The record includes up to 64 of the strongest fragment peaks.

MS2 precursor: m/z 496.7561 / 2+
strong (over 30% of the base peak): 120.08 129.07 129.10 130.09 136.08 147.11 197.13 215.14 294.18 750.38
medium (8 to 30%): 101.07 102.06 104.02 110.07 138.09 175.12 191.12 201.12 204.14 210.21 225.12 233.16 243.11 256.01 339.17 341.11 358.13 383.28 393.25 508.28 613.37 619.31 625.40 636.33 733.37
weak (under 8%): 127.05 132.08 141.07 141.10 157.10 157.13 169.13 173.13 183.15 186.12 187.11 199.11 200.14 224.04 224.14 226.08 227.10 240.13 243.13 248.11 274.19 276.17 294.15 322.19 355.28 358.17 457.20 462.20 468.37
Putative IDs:
  EINQDVFK (prob. 0.99)
Calculated monoisotopic mass: 991.4975 Da | Error: +0.2 ppm | Bond coverage: 6 of 7 | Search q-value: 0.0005 | From protein: Uncharacterized HTH-type transcriptional regulator YdgG (ydgG, P96705) | Protein positions: 27-34 | Taxon: Bacillus subtilis | Measured neutral mass: 991.498 Da
Peak labels: 101.07 [imm(Q)]; 102.06 [a1]; 120.08 [imm(F)]; 129.10 [y1-H2O]; 130.09 [y1-NH3]; 147.11 [y1]; 215.14 [a2]; 225.12 [b2-H2O]; 243.13 [b2]; 276.17 [y2-H2O]; 294.18 [y2]; 339.17 [b3-H2O]; 393.25 [y3]; 457.20 [internal NQDV]; 508.28 [y4]; 619.31 [y5-NH3]; 636.33 [y5]; 750.38 [y6]

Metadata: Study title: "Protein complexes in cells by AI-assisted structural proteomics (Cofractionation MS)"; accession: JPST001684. Taxonomy: Bacillus subtilis subsp. subtilis str. 168. Conditions of this sample: strain: 168. Proteolysis: trypsin. Instrument used: Q Exactive.